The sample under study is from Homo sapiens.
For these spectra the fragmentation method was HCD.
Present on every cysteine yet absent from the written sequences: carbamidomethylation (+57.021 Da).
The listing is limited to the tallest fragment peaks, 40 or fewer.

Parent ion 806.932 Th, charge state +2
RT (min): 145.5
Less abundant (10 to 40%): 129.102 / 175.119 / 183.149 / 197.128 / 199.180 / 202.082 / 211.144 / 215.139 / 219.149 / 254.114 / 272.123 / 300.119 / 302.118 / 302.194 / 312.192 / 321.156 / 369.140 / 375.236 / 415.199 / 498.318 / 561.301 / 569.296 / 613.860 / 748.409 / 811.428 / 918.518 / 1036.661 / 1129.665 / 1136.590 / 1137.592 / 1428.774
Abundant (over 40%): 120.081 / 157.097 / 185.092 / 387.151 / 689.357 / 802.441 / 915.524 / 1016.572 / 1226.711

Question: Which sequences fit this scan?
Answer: SPSDPLTLLQADTVR (high, 99%)

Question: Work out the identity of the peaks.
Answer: a2 at 157.10, y1 at 175.12, internal PL-CO at 183.15, b2 at 185.09, internal LT-H2O at 197.13, internal PL at 211.14, internal LT at 215.14, b3-H2O at 254.11, b3 at 272.12, internal PSD at 300.12, internal PLT at 312.19, b4-H2O at 369.14, y3 at 375.24, b4 at 387.15, y5 at 561.30, y11^2+ at 613.86, y6 at 689.36, y7 at 802.44, b8 at 811.43, y8 at 915.52, y9 at 1016.57, y10 at 1129.67, y11 at 1226.71, y13 at 1428.77

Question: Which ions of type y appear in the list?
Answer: y1, y3, y5, y6, y7, y8, y9, y10, y11 and y13.